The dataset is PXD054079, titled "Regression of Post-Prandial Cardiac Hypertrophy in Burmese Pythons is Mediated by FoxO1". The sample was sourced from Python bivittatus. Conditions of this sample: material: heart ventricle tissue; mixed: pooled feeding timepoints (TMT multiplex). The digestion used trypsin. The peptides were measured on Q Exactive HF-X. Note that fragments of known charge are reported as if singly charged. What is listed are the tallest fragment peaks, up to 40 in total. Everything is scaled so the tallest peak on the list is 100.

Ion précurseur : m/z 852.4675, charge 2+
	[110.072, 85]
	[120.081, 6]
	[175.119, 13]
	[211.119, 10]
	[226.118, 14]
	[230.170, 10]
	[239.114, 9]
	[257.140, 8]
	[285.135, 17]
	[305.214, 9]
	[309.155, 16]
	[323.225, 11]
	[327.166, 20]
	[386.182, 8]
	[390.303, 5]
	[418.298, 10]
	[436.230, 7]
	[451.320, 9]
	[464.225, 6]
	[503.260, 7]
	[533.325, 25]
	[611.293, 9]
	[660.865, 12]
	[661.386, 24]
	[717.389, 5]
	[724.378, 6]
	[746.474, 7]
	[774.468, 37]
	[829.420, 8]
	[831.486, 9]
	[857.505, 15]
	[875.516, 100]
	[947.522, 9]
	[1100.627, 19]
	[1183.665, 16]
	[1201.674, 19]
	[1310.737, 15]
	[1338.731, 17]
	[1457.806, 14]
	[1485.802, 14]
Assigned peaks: y4 503.260; y7 829.420; b1 418.298; b2 533.325; b3 661.386; b4 774.468; b5 875.516; b7 1100.627; b8 1201.674; b9 1338.731; b10 1485.802; b5-H2O 857.505; b8-H2O 1183.665; b9-H2O^2 660.865; a1 390.303; a4 746.474; a9 1310.737; a10 1457.806; int(TH-CO) 211.119; int(PQ) 226.118; int(TH) 239.114; int(HF-CO) 257.140; int(HF) 285.135; int(TPQ-H2O) 309.155; int(TPQ) 327.166; int(THF) 386.182; int(PQTH) 464.225; int(PQTHF) 611.293; int(PQTHFI) 724.378; imm. H 110.072; imm. F 120.081; intact tag 305.214
Possible peptides: {"[TMTpro]-LDQITPQTHFIS": "99%"}
Calculated monoisotopic mass: 1702.9215 Da
Precursor mass error: -0.6 ppm
Share of listed intensity explained: 89%
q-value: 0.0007
Protein: PITH domain-containing protein 1 (PITHD1, A0A9F2W7M7)
Location: 201-212
Organism: Python bivittatus